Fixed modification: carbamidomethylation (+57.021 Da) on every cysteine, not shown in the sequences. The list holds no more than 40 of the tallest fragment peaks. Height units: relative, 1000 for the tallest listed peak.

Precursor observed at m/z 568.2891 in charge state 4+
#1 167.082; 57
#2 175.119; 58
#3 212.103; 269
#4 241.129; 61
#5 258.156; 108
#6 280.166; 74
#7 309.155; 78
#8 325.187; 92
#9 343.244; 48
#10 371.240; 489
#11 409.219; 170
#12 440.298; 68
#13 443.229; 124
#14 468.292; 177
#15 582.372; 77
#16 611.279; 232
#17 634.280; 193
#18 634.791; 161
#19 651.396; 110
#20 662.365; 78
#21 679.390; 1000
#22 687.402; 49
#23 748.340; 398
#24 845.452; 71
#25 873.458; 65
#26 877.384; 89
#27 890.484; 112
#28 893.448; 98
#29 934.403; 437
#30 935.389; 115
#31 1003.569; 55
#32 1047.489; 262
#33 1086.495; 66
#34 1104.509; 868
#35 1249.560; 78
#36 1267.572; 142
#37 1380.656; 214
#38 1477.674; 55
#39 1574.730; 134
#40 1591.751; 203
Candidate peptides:
1. TRLPPNPNLYGLGEHSDSFR (high)
Chemical formula: C100H152N30O31 | Error: +1.5 ppm | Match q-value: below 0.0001 | Protein match: alpha-glucosidase (SMACR_08660, A0A8S8ZKC9) | Position in protein: 146-165
Peak identities: {"y1": 175.119, "internal PN": 212.103, "b2-NH3": 241.129, "b2": 258.156, "internal PPN": 309.155, "internal PNL": 325.187, "a3": 343.244, "b3": 371.240, "y3": 409.219, "a4": 440.298, "b4": 468.292, "y5": 611.279, "a6": 651.396, "b6-NH3": 662.365, "b6": 679.390, "y6": 748.340, "b8-NH3": 873.458, "y7": 877.384, "b8": 890.484, "y8": 934.403, "b9": 1003.569, "y9": 1047.489, "y10-H2O": 1086.495, "y10": 1104.509, "y11-H2O": 1249.560, "y11": 1267.572, "y12": 1380.656, "y13-NH3": 1477.674, "y14-NH3": 1574.730, "y14": 1591.751}

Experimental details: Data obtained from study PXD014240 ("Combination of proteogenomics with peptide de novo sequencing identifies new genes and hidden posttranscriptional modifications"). Biological source: Sordaria macrospora. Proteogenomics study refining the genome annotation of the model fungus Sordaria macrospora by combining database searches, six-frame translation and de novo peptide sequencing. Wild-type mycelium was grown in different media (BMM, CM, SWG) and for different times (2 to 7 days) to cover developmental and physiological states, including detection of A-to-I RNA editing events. Sample conditions: strain: R19027 (wild type); genotype: wild type; genome: PRJNA391581; material: mycelium; time: 7 days; medium: BMM liquid medium; method: trypsin digestion, pH 8. Cleaved with trypsin.